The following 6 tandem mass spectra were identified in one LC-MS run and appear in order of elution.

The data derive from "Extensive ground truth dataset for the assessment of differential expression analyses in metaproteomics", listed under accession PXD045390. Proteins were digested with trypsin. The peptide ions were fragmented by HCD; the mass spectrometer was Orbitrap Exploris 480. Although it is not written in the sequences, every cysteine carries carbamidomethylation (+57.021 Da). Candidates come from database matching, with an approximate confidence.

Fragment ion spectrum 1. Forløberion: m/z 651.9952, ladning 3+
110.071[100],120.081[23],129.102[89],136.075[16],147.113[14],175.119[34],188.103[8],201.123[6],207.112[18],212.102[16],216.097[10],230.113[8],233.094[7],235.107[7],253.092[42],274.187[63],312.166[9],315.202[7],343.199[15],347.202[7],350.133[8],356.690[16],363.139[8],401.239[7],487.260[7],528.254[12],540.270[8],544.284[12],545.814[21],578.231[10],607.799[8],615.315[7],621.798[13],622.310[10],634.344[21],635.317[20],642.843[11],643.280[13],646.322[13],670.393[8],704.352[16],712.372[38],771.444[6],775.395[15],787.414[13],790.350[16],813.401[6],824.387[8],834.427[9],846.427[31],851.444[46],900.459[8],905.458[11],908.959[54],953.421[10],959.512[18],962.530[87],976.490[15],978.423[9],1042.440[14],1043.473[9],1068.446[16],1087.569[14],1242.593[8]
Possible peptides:
- HDQFLRPANYPQGTPGR (very high)
Share of listed intensity explained: 40%
Stretches of unproven order: F4-N9, G13-T14, P15-G16
Fragment matches: y1 175.119, y5 487.260, y6 615.315, y7 712.372, y7++ 356.690, y14++ 787.414, y15++ 851.444, y16++ 908.959, b2 253.092, b9++ 540.270, b10 1242.593, b10++ 621.798, b14++ 813.401, y3-NH3 312.166, y4-NH3++ 207.112, b3-H2O 363.139, precursor-NH3+++ 646.322, imm. H 110.071, imm. F 120.081, imm. Y 136.075

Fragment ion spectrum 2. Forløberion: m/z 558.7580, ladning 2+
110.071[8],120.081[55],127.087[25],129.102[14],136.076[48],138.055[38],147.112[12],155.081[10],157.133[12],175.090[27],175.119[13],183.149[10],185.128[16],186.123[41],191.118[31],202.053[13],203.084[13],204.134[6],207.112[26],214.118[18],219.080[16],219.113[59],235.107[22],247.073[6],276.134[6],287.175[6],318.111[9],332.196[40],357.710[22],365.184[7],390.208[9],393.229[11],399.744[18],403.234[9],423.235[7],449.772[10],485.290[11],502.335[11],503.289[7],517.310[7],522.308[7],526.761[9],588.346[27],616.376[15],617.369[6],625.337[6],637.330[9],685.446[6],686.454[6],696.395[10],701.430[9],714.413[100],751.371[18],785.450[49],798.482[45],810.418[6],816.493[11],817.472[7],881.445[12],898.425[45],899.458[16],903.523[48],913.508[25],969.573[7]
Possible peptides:
- AM(ox)FNDVTFR (high)
Share of listed intensity explained: 12%
From protein: Threonine synthase (thrC, Q1MKE6)
Protein's organism: Rhizobium johnstonii
Stretches of unproven order: A1-M2, T7-F8
Fragment matches: y1 175.119, y3 423.235, y4 522.308, y5 637.330, y6 751.371, b2 219.080, b2-CH4SO 155.081, precursor-CH4SO++ 526.761, imm. F 120.081
Probably co-isolated: AMDPIAQTIR (2+, m/z 558.30): b2 203.084, b3 318.111, y4 517.310, y5 588.346, y6 701.430, y7 798.482, y8 913.508

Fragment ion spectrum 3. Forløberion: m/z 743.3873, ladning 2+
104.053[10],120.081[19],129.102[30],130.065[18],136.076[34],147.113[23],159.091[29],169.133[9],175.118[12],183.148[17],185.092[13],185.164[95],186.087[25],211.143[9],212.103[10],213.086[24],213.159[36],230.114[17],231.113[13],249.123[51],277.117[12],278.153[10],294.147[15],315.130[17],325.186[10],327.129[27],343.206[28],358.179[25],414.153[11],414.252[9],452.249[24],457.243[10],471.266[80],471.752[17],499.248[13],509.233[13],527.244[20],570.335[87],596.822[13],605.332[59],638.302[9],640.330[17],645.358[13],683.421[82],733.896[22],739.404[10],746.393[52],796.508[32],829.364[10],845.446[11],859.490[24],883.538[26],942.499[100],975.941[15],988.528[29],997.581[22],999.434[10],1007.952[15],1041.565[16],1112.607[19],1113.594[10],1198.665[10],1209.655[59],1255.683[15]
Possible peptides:
- EFPDNSLIVGAPAR (very high)
Share of listed intensity explained: 42%
Stretches of unproven order: E1-F2, P12-A13
Fragment matches: y1 175.118, y3 343.206, y4 414.252, y5 471.266, y6 570.335, y7 683.421, y8 796.508, y9 883.538, y10 997.581, y11 1112.607, y12 1209.655, y12++ 605.332, b2 277.117, y12-NH3++ 596.822, a2 249.123, internal VGAP 325.186, internal PDN 327.129, internal PDNSL 527.244, internal PDNSLI 640.330, imm. F 120.081
Probably co-isolated: QTGPIEIGNIDLSK (2+, m/z 742.90): y1 147.113, b2 230.114, y8 859.490, y9 988.528, y11 1198.665, y12 1255.683

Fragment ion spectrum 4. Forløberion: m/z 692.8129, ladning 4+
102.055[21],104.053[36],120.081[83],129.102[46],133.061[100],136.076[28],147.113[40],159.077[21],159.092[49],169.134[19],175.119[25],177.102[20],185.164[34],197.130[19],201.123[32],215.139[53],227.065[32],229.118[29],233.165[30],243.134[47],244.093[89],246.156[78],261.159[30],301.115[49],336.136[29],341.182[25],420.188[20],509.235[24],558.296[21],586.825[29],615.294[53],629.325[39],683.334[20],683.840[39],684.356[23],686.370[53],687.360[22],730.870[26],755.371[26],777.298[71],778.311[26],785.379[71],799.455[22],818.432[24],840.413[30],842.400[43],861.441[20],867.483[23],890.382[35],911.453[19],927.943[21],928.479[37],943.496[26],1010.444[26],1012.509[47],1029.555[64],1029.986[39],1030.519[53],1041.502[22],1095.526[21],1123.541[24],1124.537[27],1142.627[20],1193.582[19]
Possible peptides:
- DQGFMMGFGIDPKDPNKIGDEDDAR (high)
Share of listed intensity explained: 36%
Stretches of unproven order: D1-Q2, F4-M5, G7-F8, G9-D11, P12-D14, P15-K17, G19-D23
Fragment matches: y1 175.119, y2 246.156, y7 777.298, y8 890.382, y11++ 615.294, y14++ 785.379, y17++ 927.943, y19++ 1029.986, y20++ 1095.526, y23+++ 842.400, b2 244.093, b3 301.115, b2-NH3 227.065, internal GFM 336.136, internal DPK 341.182, imm. E 102.055, imm. M 104.053, imm. F 120.081

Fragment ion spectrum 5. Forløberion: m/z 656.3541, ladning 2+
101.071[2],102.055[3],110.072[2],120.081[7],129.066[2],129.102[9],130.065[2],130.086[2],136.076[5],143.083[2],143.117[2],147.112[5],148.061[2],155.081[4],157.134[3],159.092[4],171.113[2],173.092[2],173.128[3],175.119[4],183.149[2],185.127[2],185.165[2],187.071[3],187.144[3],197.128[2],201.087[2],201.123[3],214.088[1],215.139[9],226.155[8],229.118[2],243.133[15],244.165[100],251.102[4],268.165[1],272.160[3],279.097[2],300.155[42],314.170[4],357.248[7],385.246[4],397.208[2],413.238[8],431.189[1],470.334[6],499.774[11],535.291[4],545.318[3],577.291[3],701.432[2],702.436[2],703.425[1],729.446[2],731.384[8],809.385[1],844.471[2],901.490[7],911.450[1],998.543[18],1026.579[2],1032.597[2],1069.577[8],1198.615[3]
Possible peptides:
- IEAPGLGEWLAR (very high)
Share of listed intensity explained: 38%
Stretches of unproven order: G7-E8, W9-A11
Fragment matches: y1 175.119, y4 545.318, y6 731.384, y7 844.471, y8 901.490, y9 998.543, y9++ 499.774, y10 1069.577, y10++ 535.291, y11 1198.615, b2 243.133, b3 314.170, a2 215.139, internal PGL 268.165, internal LGE 300.155, imm. E 102.055, imm. W 159.092

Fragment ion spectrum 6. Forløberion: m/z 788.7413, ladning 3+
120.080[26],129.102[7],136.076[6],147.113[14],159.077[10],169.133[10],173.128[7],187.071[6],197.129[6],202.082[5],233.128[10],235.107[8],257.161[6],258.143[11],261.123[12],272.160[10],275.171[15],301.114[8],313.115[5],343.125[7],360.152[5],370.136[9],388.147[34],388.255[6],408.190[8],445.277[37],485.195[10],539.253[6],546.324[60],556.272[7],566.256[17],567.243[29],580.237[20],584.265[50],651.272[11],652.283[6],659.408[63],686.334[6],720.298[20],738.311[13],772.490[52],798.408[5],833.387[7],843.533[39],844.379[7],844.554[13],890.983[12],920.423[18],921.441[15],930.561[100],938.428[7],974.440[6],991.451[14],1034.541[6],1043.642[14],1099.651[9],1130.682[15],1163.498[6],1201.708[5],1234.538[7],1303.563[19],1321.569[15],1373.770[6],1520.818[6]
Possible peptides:
- ADNSPVPYFGDASISALLTGLQK (very high)
Share of listed intensity explained: 84%
Stretches of unproven order: A1-D2, P7-Y8, G10-D11
Fragment matches: y1 147.113, y2 275.171, y3 388.255, y4 445.277, y5 546.324, y6 659.408, y7 772.490, y8 843.533, y9 930.561, y10 1043.642, y11 1130.682, y12 1201.708, y14 1373.770, y15 1520.818, y17++ 890.983, b2 187.071, b3 301.114, b4 388.147, b5 485.195, b6 584.265, b8 844.379, b9 991.451, b11 1163.498, b12 1234.538, b13 1321.569, y1-H2O 129.102, y2-H2O 257.161, y2-NH3 258.143, b4-H2O 370.136, b6-H2O 566.256, b6-NH3 567.243, b13-H2O 1303.563, a2 159.077, a4 360.152, a6 556.272, internal PV-CO 169.133, internal PV 197.129, internal NS 202.082, internal PY-CO 233.128, internal PY 261.123, internal ASI 272.160, internal PYF 408.190, internal PYFGD 580.237, internal PYFGDA 651.272, imm. F 120.080, imm. Y 136.076